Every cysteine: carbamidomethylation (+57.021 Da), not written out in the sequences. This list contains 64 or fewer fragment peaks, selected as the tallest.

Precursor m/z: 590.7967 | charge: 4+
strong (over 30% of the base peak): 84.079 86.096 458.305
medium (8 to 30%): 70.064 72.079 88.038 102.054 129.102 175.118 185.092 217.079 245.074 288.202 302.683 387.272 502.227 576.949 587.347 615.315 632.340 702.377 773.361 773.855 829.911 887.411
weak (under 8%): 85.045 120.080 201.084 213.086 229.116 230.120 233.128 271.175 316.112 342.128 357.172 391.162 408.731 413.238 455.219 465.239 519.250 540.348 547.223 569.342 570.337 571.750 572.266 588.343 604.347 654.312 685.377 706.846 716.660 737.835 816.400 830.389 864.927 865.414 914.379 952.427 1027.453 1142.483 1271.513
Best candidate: KFENIPDEEKDEALDEAVIR (0.99)
Calculated mass: 2359.1543 Da
Bond coverage: 11 of 19
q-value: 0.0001
Source protein: A-type ATP synthase subunit F (atpF, I3R1D0)
Protein's organism: Haloferax mediterranei
Assigned peaks:
70.06  Imm-P
72.08  Imm-V
84.08  Imm-K-NH3
86.10  Imm-L/I
88.04  Imm-D
102.05  Imm-E
120.08  Imm-F
175.12  y1
185.09  internal-PD-CO
213.09  internal-PD
217.08  internal-DE-CO
229.12  internal-LD
245.07  internal-DE
271.18  y2-NH3
288.20  y2
316.11  internal-DEA
342.13  internal-PDE
387.27  y3
391.16  internal-FEN
413.24  internal-EAVI
458.31  y4
502.23  b4-NH3
519.25  b4
569.34  y5-H2O
576.95  y15+++
587.35  y5
604.35  a5
615.32  b5-NH3
632.34  b5
702.38  y6
737.84  b12++
773.36  b13++
816.40  y14++
829.91  b14++
864.93  y15++
887.41  b15++

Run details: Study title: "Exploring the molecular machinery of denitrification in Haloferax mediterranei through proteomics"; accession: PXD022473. The material is from Haloferax mediterranei ATCC 33500. Enzyme: trypsin. Fragmentation: CID.